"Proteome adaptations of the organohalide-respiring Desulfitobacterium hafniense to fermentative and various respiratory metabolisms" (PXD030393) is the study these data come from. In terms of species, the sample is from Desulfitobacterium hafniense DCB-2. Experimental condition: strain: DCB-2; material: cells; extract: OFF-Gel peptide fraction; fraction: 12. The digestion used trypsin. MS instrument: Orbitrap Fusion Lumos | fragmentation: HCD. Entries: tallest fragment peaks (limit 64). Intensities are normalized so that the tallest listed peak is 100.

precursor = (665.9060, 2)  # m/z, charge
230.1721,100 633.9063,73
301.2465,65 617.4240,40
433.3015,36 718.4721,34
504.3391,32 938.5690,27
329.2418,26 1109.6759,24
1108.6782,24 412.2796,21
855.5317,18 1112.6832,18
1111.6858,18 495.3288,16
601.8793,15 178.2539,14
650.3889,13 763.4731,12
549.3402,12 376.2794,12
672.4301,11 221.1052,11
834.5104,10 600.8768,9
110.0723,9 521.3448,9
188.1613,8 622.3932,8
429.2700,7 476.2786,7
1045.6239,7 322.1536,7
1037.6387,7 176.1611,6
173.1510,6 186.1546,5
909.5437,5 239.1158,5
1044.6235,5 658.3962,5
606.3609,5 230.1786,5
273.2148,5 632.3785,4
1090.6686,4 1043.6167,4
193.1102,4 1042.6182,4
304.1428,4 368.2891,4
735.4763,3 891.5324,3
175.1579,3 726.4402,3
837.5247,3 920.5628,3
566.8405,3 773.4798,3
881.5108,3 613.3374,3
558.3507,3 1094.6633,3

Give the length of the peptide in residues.
Its length is 8 residues.

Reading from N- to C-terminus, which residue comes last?
Lysine, K.

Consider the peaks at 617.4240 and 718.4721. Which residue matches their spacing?
It works out to 101.0481, which fits threonine (T) (residue mass 101.0477).

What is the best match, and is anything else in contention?
(+229.16)-VM(+15.99)HTLAGK(+229.16) (confidence 99%)

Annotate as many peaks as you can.
intact tag: 230.1721
parent-64(2+): 633.9063
a1: 301.2465
y4: 617.4240
y2: 433.3015
y5: 718.4721
y3: 504.3391
y7-64: 938.5690
b1: 329.2418
b2-64: 412.2796
y6: 855.5317
b4-64: 650.3889
b5-64: 763.4731
b3-64: 549.3402
y1: 376.2794
b6-64: 834.5104
imm. H: 110.0723
b2: 476.2786
b7-64: 891.5324
y6-18: 837.5247
b3: 613.3374

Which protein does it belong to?
Bifunctional protein GlmU (glmU, B8FY55), residues 24 to 31.

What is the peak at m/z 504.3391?
The ion y3 accounts for m/z 504.3391: the last 3 residues (AGK), charge 1+.

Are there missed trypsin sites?
Count: 0.